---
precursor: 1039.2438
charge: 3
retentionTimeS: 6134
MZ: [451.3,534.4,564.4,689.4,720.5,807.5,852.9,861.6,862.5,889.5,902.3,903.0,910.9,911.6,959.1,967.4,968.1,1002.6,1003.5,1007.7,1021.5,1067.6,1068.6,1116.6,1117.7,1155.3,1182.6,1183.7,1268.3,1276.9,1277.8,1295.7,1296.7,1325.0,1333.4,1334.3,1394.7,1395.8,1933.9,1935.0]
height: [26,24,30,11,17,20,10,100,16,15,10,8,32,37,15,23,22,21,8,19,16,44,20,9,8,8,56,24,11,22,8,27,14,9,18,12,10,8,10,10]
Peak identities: y1 +K[+304.2071] = 451.3; y2 +I = 564.4; y4 +GV = 720.5; y5 +S = 807.5; y7 +PY = 1067.6; y7 2+ = 534.4; y8 +D = 1182.6; y9 +L = 1295.7; y10 +V = 1394.7; b4 = 689.4; b6 +SI = 889.5; b7 +L = 1002.6; b8 +N = 1116.6; b13 2+ = 861.6; b14 2+ +V = 910.9; b15 +L = 1933.9; b15 2+ = 967.4; b18 2+ +DPY = 1155.3; b21 2+ +SGV = 1276.9; b22 2+ +I = 1333.4; b13-H2O 2+ or b13-NH3 2+ = 852.9; b7 iso1 = 1003.5; y7 iso1 = 1068.6; b8 iso1 = 1117.7; y8 iso1 = 1183.7; y9 iso1 = 1296.7; y10 iso1 = 1395.8; b15 iso1 = 1935.0
Candidates, best first: {"[+304.2071]-AVTLSILNDNDNFVLDPYSGVIK[+304.2071]": "confident, 99%"}
Modified residues: a TMTpro tag on the N-terminus and a TMTpro tag on K23 | Explained intensity: 77% | Source protein: Protocadherin-9 (PCDH9, Q9HC56) | Residues whose order the peaks leave open: A1-L4, S5-I6, D9-F13, P17-Y18, G20-V21

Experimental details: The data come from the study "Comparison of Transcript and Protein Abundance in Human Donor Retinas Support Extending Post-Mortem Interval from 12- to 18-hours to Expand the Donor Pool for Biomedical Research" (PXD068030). Taxonomy: Homo sapiens. The study tested whether extending the post-mortem interval from 12 to 18 hours changes transcript and protein abundance in human donor retinas. Paired eyes from 7 donors were used: the right eye retina was preserved at 12 hours and the left eye at 18 hours. Proteins were measured by TMTpro 16-plex quantitative proteomics, with all samples in one multiplex split into high-pH fractions. Recorded for this sample: material: retina (macular punch inferior to fovea); mixed in multiplex: post-mortem interval 12 h and 18 h, 7 donors; fraction: high pH fraction 31% acetonitrile. Enzymatic digestion was performed using trypsin. For these measurements the instrument was Orbitrap Eclipse and fragmentation was done by CID. Fragments were measured at unit resolution, so match them within 0.5 m/z.